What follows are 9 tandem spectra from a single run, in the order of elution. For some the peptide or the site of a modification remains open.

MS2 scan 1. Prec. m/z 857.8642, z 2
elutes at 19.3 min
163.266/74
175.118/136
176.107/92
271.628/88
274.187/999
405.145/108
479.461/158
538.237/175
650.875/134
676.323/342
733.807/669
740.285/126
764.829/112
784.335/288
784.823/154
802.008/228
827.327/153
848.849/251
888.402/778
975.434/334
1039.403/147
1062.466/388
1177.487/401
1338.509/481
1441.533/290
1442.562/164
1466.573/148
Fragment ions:
  175.118 y1
  274.187 y2
  676.323 y6
  888.402 y8
  975.434 y9
  1062.466 y10
  1177.487 y11
  1338.509 y12
  733.807 y13++
  784.335 y14++
  538.237 b4
  740.285 b6
  827.327 b7
  1039.403 b9
  1441.533 b13
  848.849 precursor-H2O++
  405.145 internal-KC[Carboxymethyl]D
First choice: FTKC[Carboxymethyl]DSSPDSAEDVR (confidence 0.99)
Molecular formula: C69H107N19O30S | Error: -0.8 ppm | Cleavages seen: 10 of 14

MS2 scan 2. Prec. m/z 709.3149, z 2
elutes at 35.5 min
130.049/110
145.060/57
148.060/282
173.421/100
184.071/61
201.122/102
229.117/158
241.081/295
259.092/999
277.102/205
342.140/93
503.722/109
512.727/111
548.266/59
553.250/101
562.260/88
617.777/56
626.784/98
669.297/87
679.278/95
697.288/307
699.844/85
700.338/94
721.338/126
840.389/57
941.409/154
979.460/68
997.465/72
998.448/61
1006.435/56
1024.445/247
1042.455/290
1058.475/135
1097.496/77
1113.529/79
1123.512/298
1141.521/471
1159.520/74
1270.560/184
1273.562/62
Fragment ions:
  148.060 y1
  277.102 y2
  721.338 y6
  1058.475 y9
  1159.520 y10
  1273.562 y12
  145.060 b2
  697.288 b8
  941.409 b10
  1042.455 b11
  1141.521 b12
  1270.560 b13
  130.049 y1-H2O
  259.092 y2-H2O
  840.389 y7-H2O
  184.071 b3-H2O
  342.140 b5-H2O
  679.278 b8-H2O
  1024.445 b11-H2O
  512.727 b11-H2O++
  1123.512 b12-H2O
  562.260 b12-H2O++
  626.784 b13-H2O++
  1113.529 a12
  201.122 internal-TV
  229.117 internal-VE
First choice: GSGGTAEHPFTVEE (confidence 0.99)
Molecular formula: C60H88N16O24 | Error: -0.3 ppm | Cleavages seen: 8 of 13

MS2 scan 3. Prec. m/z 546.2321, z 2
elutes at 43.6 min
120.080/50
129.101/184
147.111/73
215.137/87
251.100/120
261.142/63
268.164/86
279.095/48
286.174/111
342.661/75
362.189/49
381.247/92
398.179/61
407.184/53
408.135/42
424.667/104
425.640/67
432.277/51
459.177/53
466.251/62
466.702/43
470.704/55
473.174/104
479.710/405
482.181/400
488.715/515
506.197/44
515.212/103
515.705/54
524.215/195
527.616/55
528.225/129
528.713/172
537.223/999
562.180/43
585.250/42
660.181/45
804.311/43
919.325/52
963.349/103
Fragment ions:
  147.111 y1
  432.277 y4
  585.250 y5
  342.661 y6++
  407.184 y7++
  488.715 y8++
  279.095 b2
  408.135 b3
  660.181 b5
  129.101 y1-H2O
  398.179 y7-H2O++
  479.710 y8-H2O++
  251.100 a2
  537.223 precursor-H2O++
  215.137 internal-TL
  268.164 internal-ATL-H2O
  286.174 internal-ATL
First choice: DYEVDATLK with a calcium ion in place of two protons (+37.947 Da) (unlocalised) (confidence 0.90)

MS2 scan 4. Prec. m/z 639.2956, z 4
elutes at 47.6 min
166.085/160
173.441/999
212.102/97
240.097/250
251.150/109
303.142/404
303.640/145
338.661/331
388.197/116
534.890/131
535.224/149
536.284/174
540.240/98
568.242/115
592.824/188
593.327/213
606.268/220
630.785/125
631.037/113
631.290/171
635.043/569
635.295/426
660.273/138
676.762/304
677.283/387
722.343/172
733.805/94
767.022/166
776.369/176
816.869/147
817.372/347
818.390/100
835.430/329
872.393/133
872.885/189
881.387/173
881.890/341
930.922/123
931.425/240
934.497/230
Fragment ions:
  166.085 y1
  722.343 y6
  835.430 y7
  934.497 y8
  536.284 y9++
  592.824 y10++
  816.869 y14++
  881.387 y15++
  930.922 y16++
  872.393 y15-H2O++
  872.885 y15-NH3++
  240.097 b2-NH3
  606.268 b5-NH3
  303.142 b5-H2O++
  338.661 b6-H2O++
  776.369 b7-NH3
  388.197 b7-H2O++
  676.762 b12-H2O++
  635.043 precursor-NH3++++
  251.150 internal-IH
  593.327 y10++ 13C
  635.295 precursor-NH3++++ 13C
  881.890 y15++ 13C
  931.425 y16++ 13C
First choice: QQTQHAVEGDC[Carboxymethyl]DIHVLKQDGQF (confidence 0.90)
Molecular formula: C107H164N32O39S | Error: -0.8 ppm | Cleavages seen: 9 of 21

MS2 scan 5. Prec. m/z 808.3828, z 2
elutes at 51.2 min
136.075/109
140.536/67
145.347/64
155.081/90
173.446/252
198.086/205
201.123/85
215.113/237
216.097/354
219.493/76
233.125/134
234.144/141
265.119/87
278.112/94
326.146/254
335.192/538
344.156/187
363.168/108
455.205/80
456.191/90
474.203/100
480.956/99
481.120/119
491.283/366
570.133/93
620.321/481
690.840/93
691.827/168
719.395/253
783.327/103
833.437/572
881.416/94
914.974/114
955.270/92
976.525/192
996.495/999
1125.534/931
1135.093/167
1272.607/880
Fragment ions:
  234.144 y2
  335.192 y3
  491.283 y5
  620.321 y6
  719.395 y7
  833.437 y8
  996.495 y9
  1125.534 y10
  1272.607 y11
  216.097 b3
  344.156 b4
  783.327 b7
  691.827 y12-H2O++
  198.086 b3-H2O
  326.146 b4-H2O
  474.203 b5-NH3
  201.123 internal-VT
  278.112 internal-YN
  363.168 internal-SQF
  136.075 immonium Y
First choice: AGSQFEYNVEGVTSK (confidence 0.99)
Molecular formula: C70H106N18O26 | Error: -0.9 ppm | Cleavages seen: 10 of 14

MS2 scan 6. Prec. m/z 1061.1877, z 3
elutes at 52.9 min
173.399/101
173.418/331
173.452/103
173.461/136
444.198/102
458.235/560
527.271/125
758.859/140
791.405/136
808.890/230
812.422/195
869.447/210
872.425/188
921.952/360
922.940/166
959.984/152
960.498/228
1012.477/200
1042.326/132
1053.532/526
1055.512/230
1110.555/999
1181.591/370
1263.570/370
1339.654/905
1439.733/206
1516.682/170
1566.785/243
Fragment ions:
  458.235 y4
  812.422 y8
  869.447 y9
  1053.532 y11
  527.271 y11++
  1110.555 y12
  1181.591 y13
  1339.654 y15
  1566.785 y18
  1263.570 b14
  1516.682 b17
  758.859 b17++
  872.425 b20++
  921.952 b21++
  1055.512 precursor-NH3+++
First choice: GPSGPP[Oxidation]GPDGNKGEPGVVGAVGTAGPSGPSGLPGER (confidence 0.30)

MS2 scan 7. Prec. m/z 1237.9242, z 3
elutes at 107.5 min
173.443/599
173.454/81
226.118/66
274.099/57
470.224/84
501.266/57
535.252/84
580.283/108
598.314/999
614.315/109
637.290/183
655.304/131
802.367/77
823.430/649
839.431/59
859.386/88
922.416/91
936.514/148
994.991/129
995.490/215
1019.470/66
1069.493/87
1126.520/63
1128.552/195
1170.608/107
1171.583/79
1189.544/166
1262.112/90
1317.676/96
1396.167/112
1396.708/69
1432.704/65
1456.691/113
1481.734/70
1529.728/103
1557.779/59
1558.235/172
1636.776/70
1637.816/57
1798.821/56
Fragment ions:
  501.266 y4
  598.314 y5
  823.430 y7
  936.514 y8
  1170.608 y10
  1317.676 y11
  1432.704 y12
  1636.776 y14
  994.991 y18++
  1128.552 y21++
  1262.112 y24++
  274.099 b3
  655.304 b8
  922.416 b11
  1019.470 b12
  1189.544 b14
  1456.691 b17
  637.290 b8-H2O
  226.118 internal-PQ
  535.252 internal-PP[Oxidation]GPP[Oxidation]G
  995.490 y18++ 13C
First choice: TGDAGPVGPP[Oxidation]GPP[Oxidation]GP[Oxidation]PGPP[Oxidation]GPPSAGFDFSFLPQPPQEK (confidence 0.20); TGDAGPVGP[Oxidation]PGPP[Oxidation]GPP[Oxidation]GPP[Oxidation]GPPSAGFDFSFLPQPPQEK (confidence 0.20)
These differ only in where the modification sits.

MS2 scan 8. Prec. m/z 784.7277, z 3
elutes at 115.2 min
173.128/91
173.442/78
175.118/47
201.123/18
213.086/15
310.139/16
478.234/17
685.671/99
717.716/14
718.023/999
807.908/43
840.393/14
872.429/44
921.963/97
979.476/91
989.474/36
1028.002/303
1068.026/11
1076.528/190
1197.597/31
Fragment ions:
  175.118 y1
  840.393 y6
  1197.597 y9
  807.908 y12++
  872.429 y13++
  921.963 y14++
  979.476 y15++
  1028.002 y16++
  685.671 y16+++
  1076.528 y17++
  718.023 y17+++
  201.123 b2
  173.128 a2
  213.086 internal-PD
  310.139 internal-PPD
First choice: SLPPDVEFNRPFLC[Carboxymethyl]ILYDR (confidence 0.99)
Molecular formula: C108H162N26O31S | Error: -0.3 ppm | Cleavages seen: 9 of 18

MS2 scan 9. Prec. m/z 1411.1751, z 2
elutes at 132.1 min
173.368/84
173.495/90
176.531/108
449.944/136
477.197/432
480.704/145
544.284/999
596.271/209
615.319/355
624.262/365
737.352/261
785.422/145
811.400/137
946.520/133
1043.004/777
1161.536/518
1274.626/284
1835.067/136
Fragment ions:
  544.284 y5
  615.319 y6
  785.422 y8
  1161.536 y11
  1274.626 y12
  1043.004 y20++
  477.197 b4
  624.262 b5
  737.352 b6
  596.271 a5
First choice: DVFDFIPGSDQLNVISC[Carboxymethyl]QGLAPSQGR (confidence 0.90)
Molecular formula: C122H189N33O42S | Error: -1.1 ppm | Cleavages seen: 8 of 25

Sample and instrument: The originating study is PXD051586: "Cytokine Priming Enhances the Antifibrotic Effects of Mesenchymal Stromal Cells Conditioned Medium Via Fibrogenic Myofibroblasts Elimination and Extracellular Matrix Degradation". Sample species: Homo sapiens. Conditions of this sample: strain: adipose-derived mesenchymal stromal cells; material: conditioned medium; treatment: none (resting); extract: proteins retained on 3 kDa filter. Peptides were produced with trypsin as the protease. Measured on Orbitrap Fusion.